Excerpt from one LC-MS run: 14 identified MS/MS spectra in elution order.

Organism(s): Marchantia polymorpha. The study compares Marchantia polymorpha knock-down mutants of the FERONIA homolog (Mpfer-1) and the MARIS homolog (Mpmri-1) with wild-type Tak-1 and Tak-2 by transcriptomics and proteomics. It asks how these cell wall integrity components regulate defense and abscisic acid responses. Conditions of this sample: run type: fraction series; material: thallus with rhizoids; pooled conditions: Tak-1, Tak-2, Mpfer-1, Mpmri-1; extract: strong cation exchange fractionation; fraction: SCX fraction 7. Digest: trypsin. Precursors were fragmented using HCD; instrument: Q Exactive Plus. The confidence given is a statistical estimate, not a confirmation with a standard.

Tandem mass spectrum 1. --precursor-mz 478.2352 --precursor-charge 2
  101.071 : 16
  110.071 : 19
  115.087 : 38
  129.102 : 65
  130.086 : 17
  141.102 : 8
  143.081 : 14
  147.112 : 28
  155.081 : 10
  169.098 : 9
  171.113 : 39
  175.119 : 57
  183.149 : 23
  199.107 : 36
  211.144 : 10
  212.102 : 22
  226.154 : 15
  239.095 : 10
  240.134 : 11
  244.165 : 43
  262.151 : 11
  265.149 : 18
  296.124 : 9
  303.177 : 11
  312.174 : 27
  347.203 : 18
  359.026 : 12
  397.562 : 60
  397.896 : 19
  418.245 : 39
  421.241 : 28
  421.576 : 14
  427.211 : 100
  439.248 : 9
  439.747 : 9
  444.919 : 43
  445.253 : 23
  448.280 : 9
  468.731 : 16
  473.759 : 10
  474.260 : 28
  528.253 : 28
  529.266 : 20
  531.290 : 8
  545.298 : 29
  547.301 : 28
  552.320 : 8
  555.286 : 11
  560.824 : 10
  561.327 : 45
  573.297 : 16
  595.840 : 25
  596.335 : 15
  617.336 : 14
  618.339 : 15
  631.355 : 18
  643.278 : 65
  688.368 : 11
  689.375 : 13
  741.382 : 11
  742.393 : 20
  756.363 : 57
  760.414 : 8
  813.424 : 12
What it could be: {"TPLDSEHR picked at isotope +1": 0.98}
Theoretical neutral mass: 953.4567 Da
Backbone bonds with an ion: 5 of 7
Observed mass: 954.456 Da (M+1 peak)
Interpreted peaks: {"immonium H": 110.071, "a2": 171.113, "y1": 175.119, "b2": 199.107, "y2": 312.174, "precursor-H2O^2": 468.731, "y4": 528.253, "y5": 643.278, "y6": 756.363}

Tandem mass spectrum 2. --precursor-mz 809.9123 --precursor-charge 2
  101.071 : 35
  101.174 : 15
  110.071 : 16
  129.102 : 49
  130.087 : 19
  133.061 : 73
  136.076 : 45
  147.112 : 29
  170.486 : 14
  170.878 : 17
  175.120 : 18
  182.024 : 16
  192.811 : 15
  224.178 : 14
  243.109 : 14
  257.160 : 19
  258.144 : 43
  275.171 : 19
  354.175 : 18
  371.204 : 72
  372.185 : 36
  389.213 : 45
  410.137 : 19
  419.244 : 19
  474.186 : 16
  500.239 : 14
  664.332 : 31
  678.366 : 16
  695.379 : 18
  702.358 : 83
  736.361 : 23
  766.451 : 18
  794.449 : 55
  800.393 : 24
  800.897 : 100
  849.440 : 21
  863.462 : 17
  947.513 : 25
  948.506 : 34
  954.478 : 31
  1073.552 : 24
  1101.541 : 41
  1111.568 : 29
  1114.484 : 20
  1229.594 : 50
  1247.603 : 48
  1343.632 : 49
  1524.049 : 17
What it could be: {"VDRPAGVVC[Carbamidomethyl]FQNQK picked at isotope +1": 0.99}
Theoretical neutral mass: 1616.8093 Da
Backbone bonds with an ion: 9 of 13
Observed mass: 1617.810 Da (M+1 peak)
Interpreted peaks: {"immonium Q": 101.071, "y1-H2O": 129.102, "y1-NH3": 130.087, "y1": 147.112, "internal-QN": 243.109, "y2-H2O": 257.160, "y2-NH3": 258.144, "y2": 275.171, "b3-NH3": 354.175, "b3": 371.204, "y3-NH3": 372.185, "y3": 389.213, "y4-NH3": 500.239, "y5": 664.332, "b7-NH3": 678.366, "b7": 695.379, "y12^2": 702.358, "b13^2": 736.361, "a8": 766.451, "b8": 794.449, "precursor-H2O^2": 800.393, "precursor-NH3^2": 800.897, "b9": 954.478, "a10": 1073.552, "b10": 1101.541, "b11": 1229.594, "y11": 1247.603, "b12": 1343.632}

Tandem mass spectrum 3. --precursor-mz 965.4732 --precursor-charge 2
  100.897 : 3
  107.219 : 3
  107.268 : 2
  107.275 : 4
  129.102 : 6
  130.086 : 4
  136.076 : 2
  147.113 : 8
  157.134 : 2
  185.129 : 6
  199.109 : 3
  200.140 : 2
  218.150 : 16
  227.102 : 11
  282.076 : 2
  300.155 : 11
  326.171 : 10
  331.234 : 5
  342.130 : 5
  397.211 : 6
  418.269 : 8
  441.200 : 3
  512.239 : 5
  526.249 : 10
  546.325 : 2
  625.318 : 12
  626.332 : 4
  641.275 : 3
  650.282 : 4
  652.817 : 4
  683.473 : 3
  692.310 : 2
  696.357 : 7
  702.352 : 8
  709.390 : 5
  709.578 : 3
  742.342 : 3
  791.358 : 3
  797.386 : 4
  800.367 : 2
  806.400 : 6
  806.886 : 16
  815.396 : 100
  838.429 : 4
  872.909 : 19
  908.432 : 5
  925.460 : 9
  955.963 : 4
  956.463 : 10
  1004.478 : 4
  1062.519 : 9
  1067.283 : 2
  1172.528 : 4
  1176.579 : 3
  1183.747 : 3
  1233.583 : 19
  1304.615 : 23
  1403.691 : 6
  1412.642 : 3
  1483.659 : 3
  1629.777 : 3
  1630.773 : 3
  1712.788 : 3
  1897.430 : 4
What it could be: {"LADPEVAGNHSEYQSLAK picked at isotope +1": 0.99}
Theoretical neutral mass: 1927.9276 Da
Backbone bonds with an ion: 17 of 17
Observed mass: 1928.932 Da (M+1 peak)
Interpreted peaks: {"y1-H2O": 129.102, "y1-NH3": 130.086, "immonium Y": 136.076, "y1": 147.113, "a2": 157.134, "b2": 185.129, "internal-PE-CO": 199.109, "y2-H2O": 200.140, "y2": 218.150, "internal-PE": 227.102, "b3": 300.155, "internal-PEV": 326.171, "y3": 331.234, "internal-DPE": 342.130, "b4": 397.211, "y4": 418.269, "internal-DPEV": 441.200, "b5": 526.249, "y5": 546.325, "b6": 625.318, "y12^2": 652.817, "b13^2": 692.310, "b7": 696.357, "y13^2": 702.352, "y6": 709.390, "y15-H2O^2": 806.400, "y15-NH3^2": 806.886, "y15^2": 815.396, "y7": 838.429, "y16^2": 872.909, "y17^2": 908.432, "y8": 925.460, "precursor-H2O^2": 955.963, "precursor-NH3^2": 956.463, "b10": 1004.478, "y9": 1062.519, "y10": 1176.579, "y11": 1233.583, "y12": 1304.615, "y13": 1403.691, "y15": 1629.777, "y15 M+1": 1630.773}

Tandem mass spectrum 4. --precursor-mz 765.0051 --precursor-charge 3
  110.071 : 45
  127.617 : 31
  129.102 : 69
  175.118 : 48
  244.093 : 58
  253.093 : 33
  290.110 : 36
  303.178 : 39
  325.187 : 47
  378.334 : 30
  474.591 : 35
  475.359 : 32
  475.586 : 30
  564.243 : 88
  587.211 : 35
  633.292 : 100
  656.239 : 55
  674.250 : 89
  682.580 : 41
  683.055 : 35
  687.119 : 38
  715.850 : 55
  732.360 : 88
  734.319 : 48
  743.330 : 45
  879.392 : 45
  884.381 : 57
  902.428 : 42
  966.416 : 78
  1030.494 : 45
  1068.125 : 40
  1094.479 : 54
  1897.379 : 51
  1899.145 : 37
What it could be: {"HDYGNSPLNEAQSM[Oxidation]VNSEQR picked at isotope +1": 0.99}
Theoretical neutral mass: 2290.9873 Da
Backbone bonds with an ion: 12 of 19
Observed mass: 2291.993 Da (M+1 peak)
Interpreted peaks: {"immonium H": 110.071, "y1": 175.118, "internal-NE": 244.093, "b2": 253.093, "y2": 303.178, "internal-PLN": 325.187, "b10^2": 564.243, "b5": 587.211, "y5": 633.292, "b6-H2O": 656.239, "b6": 674.250, "y6": 732.360, "precursor-CH4SO^3": 743.330, "y7": 879.392, "b8": 884.381, "y8-CH4SO": 902.428, "y8": 966.416, "y9": 1094.479}

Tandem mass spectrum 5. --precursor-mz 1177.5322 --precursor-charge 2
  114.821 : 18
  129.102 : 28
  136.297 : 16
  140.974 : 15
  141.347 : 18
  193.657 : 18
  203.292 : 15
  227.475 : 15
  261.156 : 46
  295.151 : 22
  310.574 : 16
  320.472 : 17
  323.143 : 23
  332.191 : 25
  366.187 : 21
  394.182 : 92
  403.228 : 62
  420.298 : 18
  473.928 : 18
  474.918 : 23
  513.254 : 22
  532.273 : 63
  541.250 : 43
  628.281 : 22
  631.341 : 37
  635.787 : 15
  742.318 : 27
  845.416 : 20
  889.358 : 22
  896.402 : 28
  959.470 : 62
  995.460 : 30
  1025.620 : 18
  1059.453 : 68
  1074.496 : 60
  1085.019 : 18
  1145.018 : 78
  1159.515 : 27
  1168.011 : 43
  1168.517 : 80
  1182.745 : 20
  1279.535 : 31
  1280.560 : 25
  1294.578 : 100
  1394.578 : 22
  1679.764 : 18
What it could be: {"AGGHAFSNM[Oxidation]AVGYN[Deamidated]NVDVEAANK picked at isotope +1": 0.90}
Theoretical neutral mass: 2352.0441 Da
Backbone bonds with an ion: 15 of 22
Observed mass: 2353.050 Da (M+1 peak)
Interpreted peaks: {"y1-H2O": 129.102, "y2": 261.156, "a4": 295.151, "b4": 323.143, "y3": 332.191, "a5": 366.187, "b5": 394.182, "y4": 403.228, "a6": 513.254, "y5": 532.273, "b6": 541.250, "b7": 628.281, "y6": 631.341, "b8": 742.318, "y8": 845.416, "b9": 889.358, "b10-CH4SO": 896.402, "y9": 959.470, "b11-CH4SO": 995.460, "b11": 1059.453, "y10": 1074.496, "precursor-CH4SO^2": 1145.018, "precursor-H2O^2": 1168.011, "precursor-NH3^2": 1168.517, "b13": 1279.535, "y12": 1294.578, "b14": 1394.578}

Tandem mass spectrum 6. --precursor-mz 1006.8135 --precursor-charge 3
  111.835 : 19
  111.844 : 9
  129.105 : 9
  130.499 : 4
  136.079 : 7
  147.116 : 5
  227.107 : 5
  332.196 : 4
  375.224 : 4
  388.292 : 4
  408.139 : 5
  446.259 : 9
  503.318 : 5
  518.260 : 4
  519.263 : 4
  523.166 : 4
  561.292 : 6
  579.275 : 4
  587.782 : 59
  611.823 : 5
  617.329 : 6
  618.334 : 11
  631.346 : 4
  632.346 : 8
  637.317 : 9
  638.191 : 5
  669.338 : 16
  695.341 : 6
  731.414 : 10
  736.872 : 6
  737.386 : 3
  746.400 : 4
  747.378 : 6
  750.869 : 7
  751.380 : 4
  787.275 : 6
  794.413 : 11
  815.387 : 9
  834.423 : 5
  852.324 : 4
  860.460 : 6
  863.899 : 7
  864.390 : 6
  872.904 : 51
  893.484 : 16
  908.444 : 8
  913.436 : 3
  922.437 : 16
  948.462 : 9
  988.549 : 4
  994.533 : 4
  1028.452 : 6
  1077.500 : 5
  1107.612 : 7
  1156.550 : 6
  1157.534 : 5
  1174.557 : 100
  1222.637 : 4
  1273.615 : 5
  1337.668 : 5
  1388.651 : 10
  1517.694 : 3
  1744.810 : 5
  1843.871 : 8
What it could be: {"DKLNSHVVTIDDYEDVPENSEDDLKK picked at isotope +1": 0.99}
Theoretical neutral mass: 3016.4149 Da
Backbone bonds with an ion: 16 of 25
Observed mass: 3017.419 Da (M+1 peak)
Interpreted peaks: {"y3": 388.292, "internal-DYE": 408.139, "y4": 503.318, "internal-DDYE": 523.166, "y10-NH3^2": 579.275, "y10^2": 587.782, "b11^2": 611.823, "y11^2": 637.317, "b12^2": 669.338, "b6": 695.341, "b13^2": 750.869, "b7": 794.413, "b14^2": 815.387, "y7": 834.423, "b15-H2O^2": 863.899, "b15-NH3^2": 864.390, "b15^2": 872.904, "b8": 893.484, "b16-H2O^2": 913.436, "b16^2": 922.437, "y8": 948.462, "b9": 994.533, "y9": 1077.500, "b10": 1107.612, "y10-H2O": 1156.550, "y10-NH3": 1157.534, "y10": 1174.557, "b11": 1222.637, "y11": 1273.615, "b12": 1337.668, "y12": 1388.651, "y13": 1517.694, "b15": 1744.810, "b16": 1843.871}

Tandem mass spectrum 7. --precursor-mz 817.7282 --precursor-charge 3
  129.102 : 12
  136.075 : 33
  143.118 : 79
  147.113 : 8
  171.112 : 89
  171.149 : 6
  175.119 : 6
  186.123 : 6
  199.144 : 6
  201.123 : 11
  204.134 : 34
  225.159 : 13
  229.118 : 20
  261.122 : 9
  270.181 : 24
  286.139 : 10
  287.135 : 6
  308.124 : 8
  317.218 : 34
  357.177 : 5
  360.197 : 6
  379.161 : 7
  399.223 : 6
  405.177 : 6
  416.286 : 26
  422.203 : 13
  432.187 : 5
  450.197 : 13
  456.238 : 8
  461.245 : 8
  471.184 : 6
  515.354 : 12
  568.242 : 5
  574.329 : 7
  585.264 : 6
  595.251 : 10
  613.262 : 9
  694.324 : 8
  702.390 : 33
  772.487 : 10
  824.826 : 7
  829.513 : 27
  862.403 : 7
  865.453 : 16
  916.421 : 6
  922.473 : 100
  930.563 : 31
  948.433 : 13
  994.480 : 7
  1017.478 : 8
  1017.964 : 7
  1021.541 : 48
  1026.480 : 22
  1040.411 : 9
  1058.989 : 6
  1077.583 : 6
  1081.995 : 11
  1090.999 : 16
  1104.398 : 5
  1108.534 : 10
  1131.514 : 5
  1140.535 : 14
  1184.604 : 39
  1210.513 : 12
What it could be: {"AVVEGVGDHGC[Carbamidomethyl]EYM[Oxidation]TGGTVVVLGK picked at isotope +1": 0.99}
Theoretical neutral mass: 2449.1617 Da
Backbone bonds with an ion: 14 of 23
Observed mass: 2450.163 Da (M+1 peak)
Interpreted peaks: {"y1-H2O": 129.102, "immonium Y": 136.075, "a2": 143.118, "y1": 147.113, "b2": 171.112, "internal-VV-CO": 171.149, "y2-H2O": 186.123, "internal-VV": 199.144, "internal-TV": 201.123, "y2": 204.134, "internal-VE": 229.118, "b3": 270.181, "internal-VEG": 286.139, "y3": 317.218, "b4": 399.223, "y4": 416.286, "y5": 515.354, "y8": 772.487, "y9": 829.513, "y16^2": 862.403, "y10": 930.563, "y18^2": 948.433, "y20-CH4SO^2": 994.480, "y20-H2O^2": 1017.478, "y20^2": 1026.480, "y21-H2O^2": 1081.995, "y21^2": 1090.999, "y22-CH4SO^2": 1108.534, "y22^2": 1140.535, "b12": 1210.513}

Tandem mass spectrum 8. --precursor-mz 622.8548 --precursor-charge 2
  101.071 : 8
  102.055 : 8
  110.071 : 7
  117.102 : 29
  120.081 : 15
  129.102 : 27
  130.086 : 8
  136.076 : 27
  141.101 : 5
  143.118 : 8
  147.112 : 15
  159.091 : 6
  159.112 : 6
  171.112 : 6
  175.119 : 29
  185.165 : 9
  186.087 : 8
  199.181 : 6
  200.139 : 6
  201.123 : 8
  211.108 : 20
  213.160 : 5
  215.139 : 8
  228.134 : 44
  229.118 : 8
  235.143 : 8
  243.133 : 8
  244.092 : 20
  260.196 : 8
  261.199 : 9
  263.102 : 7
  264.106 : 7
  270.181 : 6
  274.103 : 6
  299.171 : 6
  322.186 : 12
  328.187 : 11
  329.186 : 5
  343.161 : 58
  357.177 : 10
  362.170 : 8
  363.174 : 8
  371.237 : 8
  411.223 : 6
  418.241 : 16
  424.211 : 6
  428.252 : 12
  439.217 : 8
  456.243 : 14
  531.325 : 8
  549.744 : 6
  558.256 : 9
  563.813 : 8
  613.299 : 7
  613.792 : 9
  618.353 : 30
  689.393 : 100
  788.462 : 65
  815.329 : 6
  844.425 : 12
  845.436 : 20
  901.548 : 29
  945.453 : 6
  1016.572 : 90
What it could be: {"VQDLVASIGSVR picked at isotope +1": 0.99}
Theoretical neutral mass: 1242.6932 Da
Backbone bonds with an ion: 8 of 11
Observed mass: 1243.695 Da (M+1 peak)
Interpreted peaks: {"immonium Q": 101.071, "internal-VA-CO": 143.118, "internal-VA": 171.112, "y1": 175.119, "internal-LV-CO": 185.165, "a2": 200.139, "internal-SI": 201.123, "b2-NH3": 211.108, "internal-LV": 213.160, "b2": 228.134, "internal-DL": 229.118, "internal-QD": 244.092, "internal-DLV": 328.187, "b3": 343.161, "internal-QDL": 357.177, "y4": 418.241, "a4": 428.252, "b4-NH3": 439.217, "b4": 456.243, "y5": 531.325, "y11-H2O^2": 563.813, "y6": 618.353, "y7": 689.393, "y8": 788.462, "y9": 901.548, "y10": 1016.572}

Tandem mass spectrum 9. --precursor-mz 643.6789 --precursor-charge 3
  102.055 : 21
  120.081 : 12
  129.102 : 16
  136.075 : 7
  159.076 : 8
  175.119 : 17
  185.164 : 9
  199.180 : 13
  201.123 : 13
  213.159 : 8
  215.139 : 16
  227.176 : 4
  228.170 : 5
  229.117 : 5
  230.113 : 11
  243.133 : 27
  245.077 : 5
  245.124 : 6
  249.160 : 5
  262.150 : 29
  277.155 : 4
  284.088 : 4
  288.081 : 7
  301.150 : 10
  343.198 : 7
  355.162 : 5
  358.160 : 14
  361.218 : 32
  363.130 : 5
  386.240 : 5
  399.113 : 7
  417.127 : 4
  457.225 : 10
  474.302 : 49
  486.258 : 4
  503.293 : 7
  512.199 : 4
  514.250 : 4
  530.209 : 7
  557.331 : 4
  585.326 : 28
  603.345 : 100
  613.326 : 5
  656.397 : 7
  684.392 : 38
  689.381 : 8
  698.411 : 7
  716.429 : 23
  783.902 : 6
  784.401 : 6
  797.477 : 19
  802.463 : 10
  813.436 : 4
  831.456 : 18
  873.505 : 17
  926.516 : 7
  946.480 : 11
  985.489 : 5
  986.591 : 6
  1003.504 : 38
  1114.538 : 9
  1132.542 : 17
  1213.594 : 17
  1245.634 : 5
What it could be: {"VKDELVLEGN[Deamidated]DIELVSR": 0.99}
Theoretical neutral mass: 1928.0102 Da
Backbone bonds with an ion: 14 of 16
Observed mass: 1928.015 Da
Interpreted peaks: {"immonium E": 102.055, "y1": 175.119, "internal-LV-CO": 185.164, "internal-DI-CO": 201.123, "internal-LV": 213.159, "internal-EL-CO": 215.139, "b2": 228.170, "internal-DI": 229.117, "internal-EL": 243.133, "internal-DE": 245.077, "y2-NH3": 245.124, "y2": 262.150, "internal-GN[Deamidated]D": 288.081, "b3": 343.198, "internal-DEL": 358.160, "y3": 361.218, "internal-EGN[Deamidated]D": 417.127, "internal-DELV": 457.225, "y4": 474.302, "internal-KDEL": 486.258, "a5": 557.331, "b5": 585.326, "y5": 603.345, "a6": 656.397, "b6": 684.392, "y6-H2O": 698.411, "y6": 716.429, "b7": 797.477, "y7": 831.456, "b8": 926.516, "y8": 946.480, "y9-H2O": 985.489, "y9": 1003.504, "y10-H2O": 1114.538, "y10": 1132.542, "b11": 1213.594, "y11": 1245.634}

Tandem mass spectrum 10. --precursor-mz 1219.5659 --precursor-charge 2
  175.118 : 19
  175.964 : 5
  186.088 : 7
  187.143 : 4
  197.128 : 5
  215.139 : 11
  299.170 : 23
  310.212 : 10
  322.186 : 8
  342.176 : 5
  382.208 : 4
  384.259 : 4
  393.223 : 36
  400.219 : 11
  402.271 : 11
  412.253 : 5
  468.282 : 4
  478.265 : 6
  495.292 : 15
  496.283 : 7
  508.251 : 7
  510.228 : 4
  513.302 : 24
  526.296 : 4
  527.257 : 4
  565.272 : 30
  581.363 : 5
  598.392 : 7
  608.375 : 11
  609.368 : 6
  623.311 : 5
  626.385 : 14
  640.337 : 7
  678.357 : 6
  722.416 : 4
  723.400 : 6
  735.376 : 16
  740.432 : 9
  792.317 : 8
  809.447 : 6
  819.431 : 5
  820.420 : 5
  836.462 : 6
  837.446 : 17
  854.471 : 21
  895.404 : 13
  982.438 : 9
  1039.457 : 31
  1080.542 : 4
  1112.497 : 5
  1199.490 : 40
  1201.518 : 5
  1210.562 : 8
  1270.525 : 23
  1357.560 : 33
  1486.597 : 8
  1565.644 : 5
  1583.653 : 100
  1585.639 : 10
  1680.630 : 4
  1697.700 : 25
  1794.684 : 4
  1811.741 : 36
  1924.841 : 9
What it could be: {"LTLGQINNPESAC[Carbamidomethyl]GSC[Carbamidomethyl]GLGDAFR picked at isotope +1": 0.99}
Theoretical neutral mass: 2436.1162 Da
Backbone bonds with an ion: 19 of 22
Observed mass: 2437.117 Da (M+1 peak)
Interpreted peaks: {"y1": 175.118, "internal-GQ": 186.088, "a2": 187.143, "b2-H2O": 197.128, "b2": 215.139, "internal-LGQ": 299.170, "b3-H2O": 310.212, "y2": 322.186, "internal-INN": 342.176, "y3": 393.223, "internal-TLGQ": 400.219, "internal-LGQI": 412.253, "b5-H2O": 495.292, "y4": 508.251, "b5": 513.302, "y5": 565.272, "a6": 598.392, "b6-H2O": 608.375, "b6": 626.385, "y6": 678.357, "b7-H2O": 722.416, "b7-NH3": 723.400, "y7": 735.376, "b7": 740.432, "b8-H2O": 836.462, "b8-NH3": 837.446, "b8": 854.471, "y8": 895.404, "y9": 982.438, "y10": 1039.457, "y11": 1199.490, "y12": 1270.525, "y13": 1357.560, "y14": 1486.597, "y15-H2O": 1565.644, "y15": 1583.653, "y16": 1697.700, "y17": 1811.741}

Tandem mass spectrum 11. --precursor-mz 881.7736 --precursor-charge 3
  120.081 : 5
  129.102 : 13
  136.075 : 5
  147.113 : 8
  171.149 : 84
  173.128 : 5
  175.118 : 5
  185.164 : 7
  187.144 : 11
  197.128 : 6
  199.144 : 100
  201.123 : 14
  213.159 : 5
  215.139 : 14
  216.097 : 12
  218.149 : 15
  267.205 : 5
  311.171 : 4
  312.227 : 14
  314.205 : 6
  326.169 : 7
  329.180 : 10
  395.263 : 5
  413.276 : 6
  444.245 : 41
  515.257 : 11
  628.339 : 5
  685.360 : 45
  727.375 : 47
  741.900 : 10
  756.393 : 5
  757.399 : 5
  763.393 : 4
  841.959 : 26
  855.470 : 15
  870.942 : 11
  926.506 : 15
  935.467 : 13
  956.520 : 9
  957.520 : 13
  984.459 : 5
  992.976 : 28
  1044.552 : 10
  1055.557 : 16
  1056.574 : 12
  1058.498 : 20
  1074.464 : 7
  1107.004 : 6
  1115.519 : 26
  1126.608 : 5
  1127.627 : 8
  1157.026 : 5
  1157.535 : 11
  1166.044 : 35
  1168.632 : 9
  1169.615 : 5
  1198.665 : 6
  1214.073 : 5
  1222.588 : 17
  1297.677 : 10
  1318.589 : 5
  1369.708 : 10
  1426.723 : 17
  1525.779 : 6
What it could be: {"VVITNMDENTVEELEAKPWPEAK picked at isotope +1": 0.99}
Theoretical neutral mass: 2641.2945 Da
Backbone bonds with an ion: 18 of 22
Observed mass: 2642.299 Da (M+1 peak)
Interpreted peaks: {"y1-H2O": 129.102, "y1": 147.113, "a2": 171.149, "internal-VI-CO": 185.164, "internal-IT-CO": 187.144, "internal-IT-H2O": 197.128, "b2": 199.144, "y2-NH3": 201.123, "internal-VI": 213.159, "internal-IT": 215.139, "internal-TN": 216.097, "y2": 218.149, "b3": 312.227, "internal-VIT": 314.205, "y3-H2O": 329.180, "b4-H2O": 395.263, "b4": 413.276, "y4": 444.245, "y6": 727.375, "y13^2": 763.393, "y7": 855.470, "y15^2": 870.942, "y8": 926.506, "y16^2": 935.467, "y17-NH3^2": 984.459, "y17^2": 992.976, "y9": 1055.557, "y18^2": 1058.498, "y19-NH3^2": 1107.004, "y19^2": 1115.519, "y20-H2O^2": 1157.026, "y20-NH3^2": 1157.535, "y20^2": 1166.044, "y10": 1168.632, "y21-NH3^2": 1214.073, "y21^2": 1222.588, "y11": 1297.677, "y12": 1426.723, "y13": 1525.779}

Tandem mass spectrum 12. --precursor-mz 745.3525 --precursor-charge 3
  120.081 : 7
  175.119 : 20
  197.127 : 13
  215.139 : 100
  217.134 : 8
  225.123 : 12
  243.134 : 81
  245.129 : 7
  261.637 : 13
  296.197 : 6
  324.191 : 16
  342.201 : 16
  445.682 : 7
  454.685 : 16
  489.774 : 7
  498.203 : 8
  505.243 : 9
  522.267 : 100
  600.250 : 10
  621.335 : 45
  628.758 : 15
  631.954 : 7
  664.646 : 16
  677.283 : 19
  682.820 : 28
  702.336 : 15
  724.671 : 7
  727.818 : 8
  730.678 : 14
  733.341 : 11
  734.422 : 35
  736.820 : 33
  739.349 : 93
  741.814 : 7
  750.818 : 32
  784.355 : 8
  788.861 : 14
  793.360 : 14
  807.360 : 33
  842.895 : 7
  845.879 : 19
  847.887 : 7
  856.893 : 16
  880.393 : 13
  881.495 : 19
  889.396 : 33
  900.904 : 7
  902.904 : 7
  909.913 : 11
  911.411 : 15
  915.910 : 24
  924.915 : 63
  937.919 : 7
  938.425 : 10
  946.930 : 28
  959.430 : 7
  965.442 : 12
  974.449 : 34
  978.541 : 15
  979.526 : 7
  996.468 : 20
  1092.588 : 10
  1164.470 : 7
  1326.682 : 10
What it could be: {"ELVASGTPDSFGGPFLVPSYR with a calcium ion in place of two protons (+37.947 Da) (unlocalised)": 0.90}
Observed mass: 2233.036 Da
Interpreted peaks: {"immonium F": 120.081, "y1": 175.119, "internal-VP": 197.127, "a2": 215.139, "internal-PF-CO": 217.134, "b2-H2O": 225.123, "b2": 243.134, "internal-PF": 245.129, "y4^2": 261.637, "b3-H2O": 324.191, "b3": 342.201, "y8^2": 489.774, "y4-NH3": 505.243, "y4": 522.267, "y5": 621.335, "y19^3": 664.646, "y20^3": 702.336, "y6": 734.422, "precursor-H2O^3": 739.349, "y14^2": 788.861, "y7": 881.495, "y17-NH3^2": 902.904, "y17^2": 911.411, "y18-H2O^2": 937.919, "y18-NH3^2": 938.425, "y18^2": 946.930, "y8": 978.541, "y19^2": 996.468, "y10": 1092.588, "y12": 1326.682}

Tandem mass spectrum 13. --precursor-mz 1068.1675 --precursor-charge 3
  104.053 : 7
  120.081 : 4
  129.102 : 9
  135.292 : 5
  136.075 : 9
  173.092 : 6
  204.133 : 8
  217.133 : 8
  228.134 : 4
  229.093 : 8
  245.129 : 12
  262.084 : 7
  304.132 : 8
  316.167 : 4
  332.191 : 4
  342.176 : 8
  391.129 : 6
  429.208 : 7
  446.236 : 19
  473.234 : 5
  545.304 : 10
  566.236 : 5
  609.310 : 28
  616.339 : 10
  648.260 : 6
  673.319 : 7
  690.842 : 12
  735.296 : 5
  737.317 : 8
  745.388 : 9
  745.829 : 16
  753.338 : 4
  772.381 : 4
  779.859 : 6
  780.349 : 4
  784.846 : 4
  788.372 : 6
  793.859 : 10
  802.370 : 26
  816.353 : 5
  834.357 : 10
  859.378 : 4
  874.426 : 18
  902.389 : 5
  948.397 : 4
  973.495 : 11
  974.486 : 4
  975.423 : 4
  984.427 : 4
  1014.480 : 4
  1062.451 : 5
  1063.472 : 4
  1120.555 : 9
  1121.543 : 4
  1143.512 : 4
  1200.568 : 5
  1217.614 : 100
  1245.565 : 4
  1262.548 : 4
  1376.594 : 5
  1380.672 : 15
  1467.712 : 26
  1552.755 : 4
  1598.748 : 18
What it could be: {"TC[Carbamidomethyl]EKESVNNSLNNLMSYPFVEEAVNQGK picked at isotope +1": 0.99}
Theoretical neutral mass: 3200.4754 Da
Backbone bonds with an ion: 23 of 27
Observed mass: 3201.481 Da (M+1 peak)
Interpreted peaks: {"immonium M": 104.053, "immonium F": 120.081, "y1-H2O": 129.102, "immonium Y": 136.075, "y2": 204.133, "internal-LN": 228.134, "internal-NN": 229.093, "internal-LM": 245.129, "b2": 262.084, "y3": 332.191, "internal-LNN": 342.176, "b3": 391.129, "y4-NH3": 429.208, "y4": 446.236, "y5": 545.304, "b10-H2O^2": 566.236, "y11^2": 609.310, "y6": 616.339, "b5": 648.260, "internal-PFVEEA": 673.319, "y12^2": 690.842, "b6": 735.296, "b13-NH3^2": 737.317, "y7": 745.388, "b13^2": 745.829, "b14-NH3^2": 793.859, "b14^2": 802.370, "b7-H2O": 816.353, "b7": 834.357, "b15-NH3^2": 859.378, "y8": 874.426, "b16-H2O^2": 902.389, "b8": 948.397, "y9": 973.495, "b17-NH3^2": 984.427, "b9": 1062.451, "y10": 1120.555, "y11-NH3": 1200.568, "y11": 1217.614, "b11": 1262.548, "b12": 1376.594, "y12": 1380.672, "y13": 1467.712, "y14": 1598.748}

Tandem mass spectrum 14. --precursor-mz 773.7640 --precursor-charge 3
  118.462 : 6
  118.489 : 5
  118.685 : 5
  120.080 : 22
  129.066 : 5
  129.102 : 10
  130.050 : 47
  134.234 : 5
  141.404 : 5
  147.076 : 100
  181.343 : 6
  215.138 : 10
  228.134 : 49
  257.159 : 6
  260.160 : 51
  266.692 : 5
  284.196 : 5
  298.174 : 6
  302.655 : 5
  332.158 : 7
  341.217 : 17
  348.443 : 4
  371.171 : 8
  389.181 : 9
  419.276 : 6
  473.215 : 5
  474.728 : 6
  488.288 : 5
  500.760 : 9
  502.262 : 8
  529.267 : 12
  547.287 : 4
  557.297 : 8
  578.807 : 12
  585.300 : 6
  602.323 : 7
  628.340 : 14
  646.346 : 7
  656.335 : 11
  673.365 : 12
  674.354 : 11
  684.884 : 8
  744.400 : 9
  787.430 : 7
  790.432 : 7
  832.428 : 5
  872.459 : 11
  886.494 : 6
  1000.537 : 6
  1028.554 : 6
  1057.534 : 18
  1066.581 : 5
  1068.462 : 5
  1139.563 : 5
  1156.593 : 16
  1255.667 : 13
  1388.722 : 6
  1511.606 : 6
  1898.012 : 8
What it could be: {"INIFNAAQQGVVIATGFTTIIQ": 0.99}
Theoretical neutral mass: 2318.2634 Da
Backbone bonds with an ion: 12 of 21
Observed mass: 2318.270 Da
Specificity: one end was not made by the enzyme
Interpreted peaks: {"immonium F": 120.080, "y1-H2O": 129.066, "y1-NH3": 130.050, "y1": 147.076, "internal-TI": 215.138, "b2": 228.134, "y2": 260.160, "internal-VIA": 284.196, "b3": 341.217, "b4": 488.288, "b5-NH3": 585.300, "b5": 602.323, "b6-NH3": 656.335, "b6": 673.365, "b7": 744.400, "b8": 872.459, "b10": 1057.534, "b11": 1156.593, "b12": 1255.667}